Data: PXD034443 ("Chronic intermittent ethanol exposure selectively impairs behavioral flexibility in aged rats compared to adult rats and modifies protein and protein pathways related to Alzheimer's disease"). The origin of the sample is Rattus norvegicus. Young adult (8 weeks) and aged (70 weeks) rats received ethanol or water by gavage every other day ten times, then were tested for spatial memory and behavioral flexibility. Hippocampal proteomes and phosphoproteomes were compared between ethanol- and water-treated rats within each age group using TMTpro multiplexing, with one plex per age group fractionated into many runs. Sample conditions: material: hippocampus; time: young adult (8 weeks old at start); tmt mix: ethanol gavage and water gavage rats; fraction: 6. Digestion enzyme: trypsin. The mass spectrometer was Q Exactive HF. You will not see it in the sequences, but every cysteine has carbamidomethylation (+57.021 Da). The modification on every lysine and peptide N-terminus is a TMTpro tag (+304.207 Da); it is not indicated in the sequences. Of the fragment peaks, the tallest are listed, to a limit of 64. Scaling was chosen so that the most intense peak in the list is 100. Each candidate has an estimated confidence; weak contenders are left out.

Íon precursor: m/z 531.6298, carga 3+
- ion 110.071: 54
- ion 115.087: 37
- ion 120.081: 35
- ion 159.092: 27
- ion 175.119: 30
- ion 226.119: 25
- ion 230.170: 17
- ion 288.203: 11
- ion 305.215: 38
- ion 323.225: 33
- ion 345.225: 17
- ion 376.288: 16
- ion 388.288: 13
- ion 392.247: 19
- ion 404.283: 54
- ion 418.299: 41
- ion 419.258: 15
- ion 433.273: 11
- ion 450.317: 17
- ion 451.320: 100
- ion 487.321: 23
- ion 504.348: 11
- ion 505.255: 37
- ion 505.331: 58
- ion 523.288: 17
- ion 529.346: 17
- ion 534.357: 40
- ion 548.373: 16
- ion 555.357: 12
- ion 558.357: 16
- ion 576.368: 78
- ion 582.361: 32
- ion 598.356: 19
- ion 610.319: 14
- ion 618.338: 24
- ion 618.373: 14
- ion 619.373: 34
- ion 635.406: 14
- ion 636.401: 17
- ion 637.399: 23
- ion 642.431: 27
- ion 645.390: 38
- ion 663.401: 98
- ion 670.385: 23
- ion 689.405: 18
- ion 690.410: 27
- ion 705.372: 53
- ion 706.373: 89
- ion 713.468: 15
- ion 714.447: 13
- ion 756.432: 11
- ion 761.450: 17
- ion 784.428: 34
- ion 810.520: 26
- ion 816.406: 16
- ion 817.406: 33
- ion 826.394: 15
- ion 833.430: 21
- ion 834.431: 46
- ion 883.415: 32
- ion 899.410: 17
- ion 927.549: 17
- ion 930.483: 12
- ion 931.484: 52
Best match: VTASPQSLCGLR (prob. 99%)
Modified residues: only the fixed ones; Calculated mass: 1591.8677 Da; Backbone bonds with an ion: 11 of 11; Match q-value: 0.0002; Precursor neutral mass: 1591.868 Da
Fragment matches: 175.119 [y1], 288.203 [y2], 305.215 [whole tag], 345.225 [y3], 376.288 [a1], 404.283 [b1], 487.321 [b2-H2O], 505.255 [y4], 505.331 [b2], 548.373 [a3], 558.357 [b3-H2O], 576.368 [b3], 618.338 [y5], 635.406 [a4], 645.390 [b4-H2O], 663.401 [b4], 705.372 [y6], 816.406 [y7-NH3], 833.430 [y7], 930.483 [y8]